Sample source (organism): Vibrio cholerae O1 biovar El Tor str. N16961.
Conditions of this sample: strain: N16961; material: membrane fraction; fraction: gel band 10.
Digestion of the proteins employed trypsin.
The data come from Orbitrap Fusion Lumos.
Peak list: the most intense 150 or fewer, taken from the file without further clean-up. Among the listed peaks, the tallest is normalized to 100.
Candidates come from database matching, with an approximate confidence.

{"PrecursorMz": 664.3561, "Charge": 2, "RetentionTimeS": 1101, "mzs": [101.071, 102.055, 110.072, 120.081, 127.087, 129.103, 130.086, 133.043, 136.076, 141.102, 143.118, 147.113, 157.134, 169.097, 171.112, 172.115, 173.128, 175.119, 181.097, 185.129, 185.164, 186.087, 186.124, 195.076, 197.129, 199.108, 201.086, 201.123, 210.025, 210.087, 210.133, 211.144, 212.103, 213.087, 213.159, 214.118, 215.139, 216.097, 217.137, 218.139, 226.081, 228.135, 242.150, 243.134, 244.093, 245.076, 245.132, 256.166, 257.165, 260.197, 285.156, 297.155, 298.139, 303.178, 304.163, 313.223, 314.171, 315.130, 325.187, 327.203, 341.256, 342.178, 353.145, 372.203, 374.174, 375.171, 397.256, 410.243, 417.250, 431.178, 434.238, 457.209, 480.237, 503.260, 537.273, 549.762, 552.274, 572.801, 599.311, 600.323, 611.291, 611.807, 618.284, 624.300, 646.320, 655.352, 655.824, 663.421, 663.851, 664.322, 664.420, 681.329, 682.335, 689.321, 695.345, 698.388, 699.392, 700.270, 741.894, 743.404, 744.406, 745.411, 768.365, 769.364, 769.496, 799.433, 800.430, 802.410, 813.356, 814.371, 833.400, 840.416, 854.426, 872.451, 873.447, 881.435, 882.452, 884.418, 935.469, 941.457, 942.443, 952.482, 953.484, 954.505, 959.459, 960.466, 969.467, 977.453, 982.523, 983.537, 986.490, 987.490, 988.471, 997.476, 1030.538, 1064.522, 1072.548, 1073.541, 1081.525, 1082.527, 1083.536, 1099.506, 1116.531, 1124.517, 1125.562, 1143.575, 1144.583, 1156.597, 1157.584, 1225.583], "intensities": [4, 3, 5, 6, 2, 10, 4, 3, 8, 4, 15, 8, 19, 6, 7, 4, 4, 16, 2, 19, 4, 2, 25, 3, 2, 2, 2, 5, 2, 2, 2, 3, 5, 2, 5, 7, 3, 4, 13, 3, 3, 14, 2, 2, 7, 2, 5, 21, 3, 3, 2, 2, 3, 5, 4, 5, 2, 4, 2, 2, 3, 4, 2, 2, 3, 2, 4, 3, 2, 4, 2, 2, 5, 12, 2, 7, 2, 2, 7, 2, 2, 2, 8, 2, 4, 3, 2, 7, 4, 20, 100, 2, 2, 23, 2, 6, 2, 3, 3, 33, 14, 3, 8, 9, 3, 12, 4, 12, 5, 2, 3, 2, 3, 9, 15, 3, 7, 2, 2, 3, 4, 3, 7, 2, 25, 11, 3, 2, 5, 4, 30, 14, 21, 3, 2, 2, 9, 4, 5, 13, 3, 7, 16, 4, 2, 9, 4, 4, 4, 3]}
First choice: ALAIC(cam)TVSDHIK
Probability: 99%
Precursor mass error: +0.8 ppm | Backbone bonds with an ion: 9 of 11 | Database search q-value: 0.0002 | Protein's organism: Vibrio cholerae | Observed mass: 1326.698 Da | Stretches of unproven order: A1-L2, S8-D9
Assignments: imm(H) 110.072 | y1-H2O 129.103 | y1-NH3 130.086 | imm(C(cam)) 133.043 | y1 147.113 | a2 157.134 | b2 185.129 | b3 256.166 | y2 260.197 | IC(cam)T internal 375.171 | y3 397.256 | y8^2 480.237 | y5 599.311 | parent-H2O^2 655.352 | y6 698.388 | y6 iso1 699.392 | y7 799.433 | y7 iso1 800.430 | y8-H2O 941.457 | y8-NH3 942.443 | y8 959.459 | y8 iso1 960.466 | y9 1072.548 | y10 1143.575 | y10 iso1 1144.583
Probable co-eluting peptide: NVQDAIADAEQR [z=2] - y1 175.119 | b2 214.118 | y2 303.178 | b3 342.178 | y4 503.260 | y5 618.284 | y6 689.321 | y7 802.410 | y8 873.447 | y9 988.471 | y10 1116.531